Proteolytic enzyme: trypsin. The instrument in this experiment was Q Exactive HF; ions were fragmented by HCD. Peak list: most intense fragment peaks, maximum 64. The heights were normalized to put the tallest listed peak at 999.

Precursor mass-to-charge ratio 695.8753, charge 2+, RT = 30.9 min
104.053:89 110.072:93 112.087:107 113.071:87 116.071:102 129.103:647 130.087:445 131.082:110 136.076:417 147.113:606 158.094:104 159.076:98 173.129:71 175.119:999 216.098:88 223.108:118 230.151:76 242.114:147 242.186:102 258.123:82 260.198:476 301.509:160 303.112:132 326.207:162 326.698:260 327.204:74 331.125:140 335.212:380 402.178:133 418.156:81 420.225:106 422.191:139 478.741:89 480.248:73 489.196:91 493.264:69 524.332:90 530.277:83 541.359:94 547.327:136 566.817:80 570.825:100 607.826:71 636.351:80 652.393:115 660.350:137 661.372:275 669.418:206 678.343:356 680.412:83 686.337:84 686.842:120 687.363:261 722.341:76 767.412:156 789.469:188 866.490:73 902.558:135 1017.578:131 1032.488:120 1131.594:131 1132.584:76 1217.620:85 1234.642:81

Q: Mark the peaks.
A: y1+ at 147.11 | y2+ at 260.20 | y5+ at 547.33 | y6+ at 661.37 | y7+ at 789.47 | y8+ at 902.56 | y9+ at 1017.58 | y12++ at 660.35 | b2+ at 159.08 | b5+ at 489.20 | b10+ at 1032.49 | y1-H2O+ at 129.10 | y1-NH3+ at 130.09 | y2-H2O+ at 242.19 | y11-H2O++ at 607.83 | b3-H2O+ at 242.11 | a2+ at 131.08 | precursor-NH3++ at 687.36 | int NGM at 303.11 | int TND at 331.13 | int STND at 418.16 | Imm-M at 104.05

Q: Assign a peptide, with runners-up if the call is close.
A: ASTNDLKNGMVLK (firm)

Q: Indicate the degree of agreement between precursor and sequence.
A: The deviation from the calculated m/z of 695.8716 is +5.4 ppm.

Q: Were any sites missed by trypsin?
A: The chain stayed uncut after K7, which makes 1.

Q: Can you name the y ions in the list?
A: y1, y2, y5, y6, y7, y8, y9 and y12.

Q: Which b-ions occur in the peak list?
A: b2, b5 and b10.